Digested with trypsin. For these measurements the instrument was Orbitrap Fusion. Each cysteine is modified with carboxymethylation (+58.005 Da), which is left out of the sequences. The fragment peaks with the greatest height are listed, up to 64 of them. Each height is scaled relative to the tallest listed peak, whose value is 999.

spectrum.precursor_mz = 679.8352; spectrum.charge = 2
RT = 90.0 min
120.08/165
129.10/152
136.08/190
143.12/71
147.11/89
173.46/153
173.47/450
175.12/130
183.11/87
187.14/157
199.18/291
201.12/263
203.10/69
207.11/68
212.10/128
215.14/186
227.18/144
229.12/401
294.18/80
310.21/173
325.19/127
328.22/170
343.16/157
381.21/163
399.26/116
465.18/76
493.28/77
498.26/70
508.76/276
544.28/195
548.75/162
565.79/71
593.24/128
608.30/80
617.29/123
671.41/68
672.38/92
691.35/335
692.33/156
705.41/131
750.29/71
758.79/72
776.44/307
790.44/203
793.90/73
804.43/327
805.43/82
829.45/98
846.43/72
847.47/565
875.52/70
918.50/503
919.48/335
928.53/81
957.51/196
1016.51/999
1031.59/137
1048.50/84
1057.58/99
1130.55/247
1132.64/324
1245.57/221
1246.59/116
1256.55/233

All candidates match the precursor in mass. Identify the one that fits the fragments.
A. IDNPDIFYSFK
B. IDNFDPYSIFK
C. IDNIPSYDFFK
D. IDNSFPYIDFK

A

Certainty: 0.99
Peak assignments:
147.11	y1+
294.18	y2+
381.21	y3+
544.28	y4+
691.35	y5+
804.43	y6+
1016.51	y8+
508.76	y8++
1130.55	y9+
565.79	y9++
1245.57	y10+
229.12	b2+
343.16	b3+
129.10	y1-H2O+
201.12	a2+
120.08	imm. F
136.08	imm. Y
Likely interfering peptide: IITLAGPTNAIFK [z=2] - b2+ 227.18, b3+ 328.22, y7+ 790.44, y8+ 847.47, y9+ 918.50, y10+ 1031.59, y11+ 1132.64